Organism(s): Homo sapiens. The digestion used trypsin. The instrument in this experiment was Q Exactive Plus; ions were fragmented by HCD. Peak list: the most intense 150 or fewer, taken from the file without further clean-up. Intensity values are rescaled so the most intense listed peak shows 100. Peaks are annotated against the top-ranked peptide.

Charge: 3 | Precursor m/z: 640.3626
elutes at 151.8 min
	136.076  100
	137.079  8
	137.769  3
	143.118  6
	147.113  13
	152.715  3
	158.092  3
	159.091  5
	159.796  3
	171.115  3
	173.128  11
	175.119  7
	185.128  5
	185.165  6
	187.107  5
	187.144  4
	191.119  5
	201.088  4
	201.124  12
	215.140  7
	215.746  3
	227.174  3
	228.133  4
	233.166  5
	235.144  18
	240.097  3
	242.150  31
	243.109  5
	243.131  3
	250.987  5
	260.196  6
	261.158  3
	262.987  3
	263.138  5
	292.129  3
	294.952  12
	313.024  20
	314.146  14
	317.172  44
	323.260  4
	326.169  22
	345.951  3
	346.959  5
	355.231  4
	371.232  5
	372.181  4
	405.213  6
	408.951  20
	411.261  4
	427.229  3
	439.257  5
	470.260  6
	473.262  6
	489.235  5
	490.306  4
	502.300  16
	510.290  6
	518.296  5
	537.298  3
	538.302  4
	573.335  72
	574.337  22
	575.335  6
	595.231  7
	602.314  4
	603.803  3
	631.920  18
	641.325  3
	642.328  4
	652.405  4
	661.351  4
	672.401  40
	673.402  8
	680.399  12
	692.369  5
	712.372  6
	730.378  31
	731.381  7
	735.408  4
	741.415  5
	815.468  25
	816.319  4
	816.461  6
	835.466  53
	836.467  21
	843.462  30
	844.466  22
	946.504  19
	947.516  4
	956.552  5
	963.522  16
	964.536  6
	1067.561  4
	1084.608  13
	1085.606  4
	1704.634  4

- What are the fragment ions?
  147.11 [y1 +K]; 260.20 [y2 +L]; 502.30 [y4 +NQ]; 573.34 [y5 +A]; 672.40 [y6 +V]; 835.47 [y7 +Y]; 963.52 [y8 +Q]; 489.24 [b4]; 602.31 [b5 +L]; 730.38 [b7 +AG]; 843.46 [b8 +L]; 956.55 [b9 +L]; 1084.61 [b10 +Q]; 371.23 [y3-NH3]; 946.50 [y8-NH3]; 243.11 [b2-H2O]; 712.37 [b7-H2O]; 1067.56 [b10-NH3]; 815.47 [a8]; 143.12 [int(GL-CO)]; 171.12 [int(GL)]; 185.13 [int(LA)]; 227.17 [int(LL)]; 235.14 [int(YV-CO)]; 242.15 [int(LQ)]; 263.14 [int(YV)]; 292.13 [int(QY)]; 314.15 [int(ANQ)]; 326.17 [int(PID)]; 355.23 [int(LLQ)]; 405.21 [int(LQY)]; 427.23 [int(ANQL)]; 439.26 [int(PIDL)]; 510.29 [int(PIDLA)]; 518.30 [int(LLQY)]; 136.08 [Y immonium]; 137.08 [Y immonium 13C]; 574.34 [y5 13C]; 575.34 [y5 13C2]; 673.40 [y6 13C]; 731.38 [b7 13C]; 836.47 [y7 13C]; 844.47 [b8 13C]; 947.52 [y8-NH3 13C]; 1085.61 [b10 13C]

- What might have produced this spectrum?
  YPIDLAGLLQYVANQLK
Confidence: 99%

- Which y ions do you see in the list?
  y1, y2, y4, y5, y6, y7 and y8.

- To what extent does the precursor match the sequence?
  Compared with the calculated m/z (640.3594), the error amounts to +5.0 ppm.

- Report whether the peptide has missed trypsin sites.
  Count: 0.

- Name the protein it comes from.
  THO complex subunit 2 (THOC2, Q8NI27), residues 653 to 669.